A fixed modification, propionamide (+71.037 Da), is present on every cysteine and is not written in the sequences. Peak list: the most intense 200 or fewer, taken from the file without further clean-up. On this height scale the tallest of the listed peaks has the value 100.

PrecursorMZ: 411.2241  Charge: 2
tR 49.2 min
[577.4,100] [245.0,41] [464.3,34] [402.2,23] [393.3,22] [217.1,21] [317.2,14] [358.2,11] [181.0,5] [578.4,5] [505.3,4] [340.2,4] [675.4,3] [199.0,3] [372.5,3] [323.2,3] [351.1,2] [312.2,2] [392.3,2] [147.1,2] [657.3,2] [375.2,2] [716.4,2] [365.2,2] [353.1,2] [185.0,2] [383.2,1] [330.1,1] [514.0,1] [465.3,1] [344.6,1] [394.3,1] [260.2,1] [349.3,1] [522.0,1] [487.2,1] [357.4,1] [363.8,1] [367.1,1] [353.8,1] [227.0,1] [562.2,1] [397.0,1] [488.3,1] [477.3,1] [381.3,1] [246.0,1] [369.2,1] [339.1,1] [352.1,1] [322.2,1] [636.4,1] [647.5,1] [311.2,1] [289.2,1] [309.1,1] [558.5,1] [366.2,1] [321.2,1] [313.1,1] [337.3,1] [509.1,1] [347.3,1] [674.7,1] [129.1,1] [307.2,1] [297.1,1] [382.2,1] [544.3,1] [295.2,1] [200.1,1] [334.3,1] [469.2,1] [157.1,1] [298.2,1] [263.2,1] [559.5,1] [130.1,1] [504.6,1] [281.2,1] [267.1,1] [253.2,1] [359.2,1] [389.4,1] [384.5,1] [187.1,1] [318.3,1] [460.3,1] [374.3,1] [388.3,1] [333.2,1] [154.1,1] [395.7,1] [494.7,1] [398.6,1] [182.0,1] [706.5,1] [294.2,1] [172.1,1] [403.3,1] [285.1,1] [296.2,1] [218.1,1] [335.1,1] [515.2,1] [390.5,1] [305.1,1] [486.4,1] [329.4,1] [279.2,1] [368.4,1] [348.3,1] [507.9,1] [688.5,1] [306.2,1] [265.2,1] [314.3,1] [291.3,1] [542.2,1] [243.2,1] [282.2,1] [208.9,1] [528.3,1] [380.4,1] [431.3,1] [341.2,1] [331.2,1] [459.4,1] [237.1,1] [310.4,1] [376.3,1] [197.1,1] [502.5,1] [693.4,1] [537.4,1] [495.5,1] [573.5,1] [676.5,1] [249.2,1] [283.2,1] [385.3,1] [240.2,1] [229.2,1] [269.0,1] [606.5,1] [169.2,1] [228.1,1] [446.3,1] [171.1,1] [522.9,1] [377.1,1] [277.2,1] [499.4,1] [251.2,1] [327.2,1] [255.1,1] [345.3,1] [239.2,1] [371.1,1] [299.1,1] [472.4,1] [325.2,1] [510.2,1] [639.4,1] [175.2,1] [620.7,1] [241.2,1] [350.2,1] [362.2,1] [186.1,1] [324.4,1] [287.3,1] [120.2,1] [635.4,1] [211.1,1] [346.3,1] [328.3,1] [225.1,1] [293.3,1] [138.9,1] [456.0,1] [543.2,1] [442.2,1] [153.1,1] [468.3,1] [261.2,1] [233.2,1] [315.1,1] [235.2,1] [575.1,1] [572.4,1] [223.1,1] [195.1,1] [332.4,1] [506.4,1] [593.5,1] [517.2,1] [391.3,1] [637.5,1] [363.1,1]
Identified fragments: {"147.1": "y1", "217.1": "a2", "245.0": "b2", "317.2": "y3", "340.2": "b3-H2O", "358.2": "b3", "359.2": "b3 M+1", "402.2": "prec-H2O(2+)", "464.3": "y4", "465.3": "y4 M+1", "505.3": "b4", "506.4": "b4 M+1", "577.4": "y5", "578.4": "y5 M+1", "657.3": "b6-H2O", "675.4": "b6", "676.5": "b6 M+1"}
Proposed peptide: DELFGLK
Confidence: 0.99
Molecular formula: C38H60N8O12 | Calculated mass: 820.4331 Da | Mass error: +0.7 ppm | Bond coverage: 4 of 6 | Measured neutral mass: 820.434 Da | Stretches of unproven order: D1-E2, G5-L6

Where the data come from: Conditions of this sample: run type: fraction series; organism: Methanosaeta and Candidatus Velamenicoccus archaeovorus (enrichment culture); material: cells; medium: methanogenic medium with limonene as carbon source; extract: 10 000 S pellet (10kS cells); fraction: gel slice 02. Proteins were digested with trypsin. Data were collected with CID fragmentation on LTQ Orbitrap Velos. MS2 resolution: low (0.5 m/z tolerance).